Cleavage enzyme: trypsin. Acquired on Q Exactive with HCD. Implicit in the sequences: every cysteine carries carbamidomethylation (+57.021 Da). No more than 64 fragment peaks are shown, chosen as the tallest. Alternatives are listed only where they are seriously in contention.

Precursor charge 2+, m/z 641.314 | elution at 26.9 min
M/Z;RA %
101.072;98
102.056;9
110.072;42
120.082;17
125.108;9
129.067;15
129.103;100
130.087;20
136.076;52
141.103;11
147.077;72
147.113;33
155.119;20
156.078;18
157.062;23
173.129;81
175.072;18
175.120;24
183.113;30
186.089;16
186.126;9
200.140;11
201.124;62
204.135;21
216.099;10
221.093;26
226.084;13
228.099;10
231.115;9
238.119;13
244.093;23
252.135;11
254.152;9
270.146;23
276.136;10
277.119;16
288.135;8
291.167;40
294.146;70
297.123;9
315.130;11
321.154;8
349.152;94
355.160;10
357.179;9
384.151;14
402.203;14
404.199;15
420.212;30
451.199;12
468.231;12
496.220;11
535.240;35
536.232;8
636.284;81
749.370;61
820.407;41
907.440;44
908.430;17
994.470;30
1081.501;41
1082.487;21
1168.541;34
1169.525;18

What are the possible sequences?
1. LSSSSALTDESGK	firm

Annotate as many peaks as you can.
[(129.103, "y1-H2O"), (173.129, "a2"), (636.284, "y6"), (147.077, "internal SS-CO"), (201.124, "b2"), (749.370, "y7"), (907.440, "y9"), (1081.501, "y11"), (820.407, "y8"), (291.167, "y3"), (535.240, "y5"), (1168.541, "y12"), (147.113, "y1"), (183.113, "b2-H2O"), (994.470, "y10"), (420.212, "y4"), (270.146, "b3-H2O"), (157.062, "internal SS-H2O"), (204.135, "y2"), (130.087, "y1-NH3"), (175.072, "internal SS"), (402.203, "y4-H2O"), (357.179, "b4-H2O"), (102.056, "E immonium"), (186.126, "y2-H2O")]